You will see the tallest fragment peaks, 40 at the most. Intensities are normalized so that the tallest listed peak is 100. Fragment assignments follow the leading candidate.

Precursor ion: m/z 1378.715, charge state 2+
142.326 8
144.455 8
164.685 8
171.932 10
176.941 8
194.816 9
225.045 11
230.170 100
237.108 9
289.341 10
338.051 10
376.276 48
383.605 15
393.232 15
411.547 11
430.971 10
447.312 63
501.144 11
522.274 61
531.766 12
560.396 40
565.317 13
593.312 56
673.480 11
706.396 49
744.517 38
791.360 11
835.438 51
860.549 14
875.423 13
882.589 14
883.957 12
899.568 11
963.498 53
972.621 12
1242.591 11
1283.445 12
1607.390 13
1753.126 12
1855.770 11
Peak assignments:
- cleaved tag, 230.170
- y1, 376.276
- b1, 393.232
- y2, 447.312
- b2, 522.274
- y3, 560.396
- a3, 565.317
- b3, 593.312
- y4, 673.480
- b4, 706.396
- y5, 744.517
- b5, 835.438
- b6, 963.498
- y7, 972.621
Proposed sequence: (tmt)-YEALEQYDEADEVLDAIIAK(tmt)
Probability correct: 99%
Mods: a TMT 6/10/11-plex tag on the N-terminus and a TMT 6/10/11-plex tag on K20; Formula: C118[13C]8H196N24[15N]2O42; Calculated mass: 2755.4210 Da; Matched intensity: 68%; Bond coverage: 12 of 19; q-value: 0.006; Neutral mass: 2755.415 Da

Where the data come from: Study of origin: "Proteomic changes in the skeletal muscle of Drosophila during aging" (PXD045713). Sample organism: Drosophila melanogaster. The sample: run type: fraction series; strain: w1118; material: thorax (skeletal muscle), male; mixed conditions: age 1 week and 8 weeks; fraction: 8. The protease here was trypsin. MS2 spectra: HCD, acquired on Orbitrap Fusion.